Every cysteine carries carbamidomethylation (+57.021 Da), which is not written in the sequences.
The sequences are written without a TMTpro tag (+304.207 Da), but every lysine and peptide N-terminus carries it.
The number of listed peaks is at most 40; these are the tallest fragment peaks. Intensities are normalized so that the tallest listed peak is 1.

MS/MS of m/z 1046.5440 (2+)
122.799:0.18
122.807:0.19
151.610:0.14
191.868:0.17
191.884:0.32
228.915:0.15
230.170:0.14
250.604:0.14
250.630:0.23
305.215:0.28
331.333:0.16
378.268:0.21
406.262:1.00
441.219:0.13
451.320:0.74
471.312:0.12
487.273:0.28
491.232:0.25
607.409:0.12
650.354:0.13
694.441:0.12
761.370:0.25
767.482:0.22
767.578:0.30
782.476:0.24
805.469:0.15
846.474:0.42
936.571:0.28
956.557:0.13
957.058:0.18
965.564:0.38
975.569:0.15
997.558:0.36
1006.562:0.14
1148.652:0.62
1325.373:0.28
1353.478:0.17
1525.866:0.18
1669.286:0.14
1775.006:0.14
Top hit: TPM(+15.99)IT(+79.97)PDLESGVK
Confidence in the match: 0.99
PTMs: oxidation on M3 and phosphorylation on T5 | Chemical formula: C76[13C]14H153N16[15N]4O31PS | Theoretical neutral mass: 2091.0820 Da | Explained intensity: 45% | Bonds covered: 7 of 12 | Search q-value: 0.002 | Protein match: Plexin-A4 (Plxna4, Q80UG2) | Position in protein: 1637-1649 | Precursor neutral mass: 2091.073 Da | Residues the ladder does not order: P2-M3, I4-T5, P6-D7, L8-E9, G11-V12
Assignments:
* 451.32 = y1 +K
* 607.41 = y3 +GV
* 694.44 = y4 +S
* 936.57 = y6 +LE
* 1148.65 = y8 +PD
* 406.26 = b1 +T
* 650.35 = b3 +PM(+15.99)
* 805.47 = y5-H2O
* 846.47 = b5-H3PO4
* 378.27 = a1
* 997.56 = precursor-H3PO4++
* 305.22 = tag ion

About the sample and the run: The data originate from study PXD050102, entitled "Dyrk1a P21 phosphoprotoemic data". The analysed material came from Mus musculus. Experimental condition: material: whole brain; time: postnatal day 21; extract: phosphopeptide immunoaffinity enrichment. Peptides were produced with trypsin as the protease. Fragmentation: HCD; instrument: Orbitrap Fusion.